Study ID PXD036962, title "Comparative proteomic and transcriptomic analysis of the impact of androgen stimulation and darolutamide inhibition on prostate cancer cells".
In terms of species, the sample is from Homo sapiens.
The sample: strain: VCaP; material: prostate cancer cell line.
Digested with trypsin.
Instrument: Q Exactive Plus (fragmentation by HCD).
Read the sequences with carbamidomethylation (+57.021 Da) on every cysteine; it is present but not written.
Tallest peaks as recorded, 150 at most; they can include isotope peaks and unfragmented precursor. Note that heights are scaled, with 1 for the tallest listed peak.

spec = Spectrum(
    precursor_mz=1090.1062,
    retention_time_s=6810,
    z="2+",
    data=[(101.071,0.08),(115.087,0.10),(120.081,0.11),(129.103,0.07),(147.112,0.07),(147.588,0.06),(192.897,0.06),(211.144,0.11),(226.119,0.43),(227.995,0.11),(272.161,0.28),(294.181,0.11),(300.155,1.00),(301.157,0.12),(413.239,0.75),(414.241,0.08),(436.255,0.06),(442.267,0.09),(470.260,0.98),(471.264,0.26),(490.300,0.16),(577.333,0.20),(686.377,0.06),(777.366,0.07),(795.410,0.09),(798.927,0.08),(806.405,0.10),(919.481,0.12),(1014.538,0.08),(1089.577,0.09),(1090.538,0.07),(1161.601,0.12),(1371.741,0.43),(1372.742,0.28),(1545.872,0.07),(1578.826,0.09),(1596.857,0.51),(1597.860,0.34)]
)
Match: [+27.9949]-SAILGLPQPLLELNDSPVFK 90%
Mods: formylation on the N-terminus; Molecular formula: C101H163N23O30; Monoisotopic mass: 2178.1936 Da; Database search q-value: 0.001; Order not fixed by the main ion series: S1-I3, P7-Q8, P9-L10, L11-E12, N14-D15, P17-V18
Labelled peaks: 101.07 imm(Q); 120.08 imm(F); 129.10 y1-H2O; 147.11 y1; 211.14 LP internal; 226.12 PQ internal; 272.16 a3; 294.18 y2; 300.16 b3; 301.16 b3 isotope; 413.24 b4; 414.24 b4 isotope; 436.26 LPQP internal; 442.27 a5; 470.26 b5; 471.26 b5 isotope; 490.30 y4; 577.33 y5; 686.38 y12++; 798.93 y14++; 806.41 y7; 919.48 y8; 1161.60 y10; 1371.74 y12; 1372.74 y12 isotope; 1578.83 y14-H2O; 1596.86 y14; 1597.86 y14 isotope